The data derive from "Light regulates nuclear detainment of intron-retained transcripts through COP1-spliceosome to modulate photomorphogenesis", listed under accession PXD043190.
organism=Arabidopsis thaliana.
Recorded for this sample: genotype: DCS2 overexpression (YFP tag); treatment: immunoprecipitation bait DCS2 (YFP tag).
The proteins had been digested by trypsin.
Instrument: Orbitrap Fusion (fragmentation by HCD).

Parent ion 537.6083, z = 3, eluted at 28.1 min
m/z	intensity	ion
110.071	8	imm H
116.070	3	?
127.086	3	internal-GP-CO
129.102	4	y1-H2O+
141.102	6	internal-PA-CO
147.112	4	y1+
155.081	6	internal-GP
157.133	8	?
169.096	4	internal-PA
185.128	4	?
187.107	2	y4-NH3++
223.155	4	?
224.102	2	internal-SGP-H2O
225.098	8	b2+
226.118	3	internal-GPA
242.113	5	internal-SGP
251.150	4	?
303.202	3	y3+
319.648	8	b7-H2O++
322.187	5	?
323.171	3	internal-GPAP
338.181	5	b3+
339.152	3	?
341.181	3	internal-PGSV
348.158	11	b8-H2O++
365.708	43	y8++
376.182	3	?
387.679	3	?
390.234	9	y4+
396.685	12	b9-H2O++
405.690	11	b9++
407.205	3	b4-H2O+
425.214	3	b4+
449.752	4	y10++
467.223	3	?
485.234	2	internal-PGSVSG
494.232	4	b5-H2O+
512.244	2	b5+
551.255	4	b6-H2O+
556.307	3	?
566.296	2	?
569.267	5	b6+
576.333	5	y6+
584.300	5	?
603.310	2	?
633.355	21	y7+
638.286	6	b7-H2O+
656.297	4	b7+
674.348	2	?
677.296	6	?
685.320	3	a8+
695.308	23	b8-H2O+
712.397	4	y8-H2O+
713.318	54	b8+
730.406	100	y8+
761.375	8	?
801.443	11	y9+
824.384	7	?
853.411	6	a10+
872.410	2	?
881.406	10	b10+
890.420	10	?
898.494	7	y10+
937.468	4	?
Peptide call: HSISSGSGPAPGSVSGVK (confidence 0.99)
Modifications: none | Calculated mass: 1609.8060 Da | Error: -1.8 ppm | Share of listed intensity explained: 83% | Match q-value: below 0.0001
Probable second peptide in the scan: ALESANLGGDK, charge 2, m/z 537.77; its peaks: b2+ (185.13), y4+ (376.18), y6+ (603.31), y7+ (674.35), y8+ (761.38), y9+ (890.42)